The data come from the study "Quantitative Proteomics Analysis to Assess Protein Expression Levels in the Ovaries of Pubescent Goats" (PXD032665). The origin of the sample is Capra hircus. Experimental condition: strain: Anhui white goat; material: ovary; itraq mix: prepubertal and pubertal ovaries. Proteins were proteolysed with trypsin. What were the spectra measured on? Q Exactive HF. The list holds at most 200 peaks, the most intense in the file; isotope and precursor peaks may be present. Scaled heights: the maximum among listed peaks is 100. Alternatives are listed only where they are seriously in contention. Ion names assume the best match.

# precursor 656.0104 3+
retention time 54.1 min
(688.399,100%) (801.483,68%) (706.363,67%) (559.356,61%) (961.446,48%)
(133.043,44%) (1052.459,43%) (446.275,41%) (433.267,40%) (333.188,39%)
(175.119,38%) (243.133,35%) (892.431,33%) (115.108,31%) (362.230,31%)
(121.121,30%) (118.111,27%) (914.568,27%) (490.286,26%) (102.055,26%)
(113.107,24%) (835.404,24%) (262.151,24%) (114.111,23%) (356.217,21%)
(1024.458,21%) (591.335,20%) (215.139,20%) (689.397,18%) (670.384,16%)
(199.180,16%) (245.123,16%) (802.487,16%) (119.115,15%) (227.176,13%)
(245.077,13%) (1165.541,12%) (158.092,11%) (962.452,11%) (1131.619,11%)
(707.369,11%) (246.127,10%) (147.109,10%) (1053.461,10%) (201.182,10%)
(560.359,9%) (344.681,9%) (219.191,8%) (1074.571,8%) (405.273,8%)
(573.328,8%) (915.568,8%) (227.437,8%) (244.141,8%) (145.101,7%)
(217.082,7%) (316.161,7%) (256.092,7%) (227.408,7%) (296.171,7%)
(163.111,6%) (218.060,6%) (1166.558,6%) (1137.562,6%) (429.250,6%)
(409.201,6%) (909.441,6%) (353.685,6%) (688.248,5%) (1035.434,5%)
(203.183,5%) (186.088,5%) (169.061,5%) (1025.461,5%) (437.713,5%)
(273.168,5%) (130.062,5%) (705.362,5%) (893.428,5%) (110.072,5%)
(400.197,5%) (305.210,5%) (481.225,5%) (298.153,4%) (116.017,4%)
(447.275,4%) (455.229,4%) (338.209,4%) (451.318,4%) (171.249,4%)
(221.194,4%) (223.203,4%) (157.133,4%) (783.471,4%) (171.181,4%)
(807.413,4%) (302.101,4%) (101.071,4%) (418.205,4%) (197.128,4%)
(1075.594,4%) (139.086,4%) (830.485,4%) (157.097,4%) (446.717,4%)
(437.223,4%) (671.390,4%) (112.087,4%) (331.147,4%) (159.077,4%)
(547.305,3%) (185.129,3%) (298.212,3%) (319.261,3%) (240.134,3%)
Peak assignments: 175.119 y1, 262.151 y2, 333.188 y3, 446.275 y4, 559.356 y5, 688.399 y6, 801.483 y7, 914.568 y8, 1131.619 y10, 362.230 b1, 433.267 b2, 490.286 b3, 591.335 b4, 706.363 b5, 835.404 b6, 892.431 b7, 1052.459 b8, 1165.541 b9, 158.092 y1-NH3, 244.141 y2-H2O, 245.123 y2-NH3, 316.161 y3-NH3, 429.250 y4-NH3, 670.384 y6-H2O, 783.471 y7-H2O, 573.328 b4-H2O, 405.273 a2, 807.413 a6, 157.133 int(LA-CO), 159.077 int(GT), 185.129 int(LA), 199.180 int(LI-CO), 215.139 int(IE-CO), 217.082 int(TD), 218.060 int(GC(+57.02)), 227.176 int(LI), 243.133 int(IE), 245.077 int(DE), 298.212 int(ILA), 338.209 int(LIE-H2O), 356.217 int(LIE), 102.055 imm. E, 112.087 imm. R-NH3, 133.043 imm. C(cam), 305.210 intact tag, 113.107 reporter ion, 114.111 reporter ion, 115.108 reporter ion, 118.111 reporter ion, 119.115 reporter ion, 121.121 reporter ion, 447.275 y4 isotope, 560.359 y5 isotope, 671.390 y6-H2O isotope, 689.397 y6 isotope, 707.369 b5 isotope, 802.487 y7 isotope, 893.428 b7 isotope, 915.568 y8 isotope, 1053.461 b8 isotope
Proposed peptides:
  (+304.21)-GAGTDEGC(+57.02)LIEILASR, 99%
Mods: an iTRAQ 8-plex tag on the N-terminus and carbamidomethylation on C8 | Elemental formula: C75[13C]7H140N23[15N]O29S | Intensity explained: 78% | Precursor neutral mass: 1965.009 Da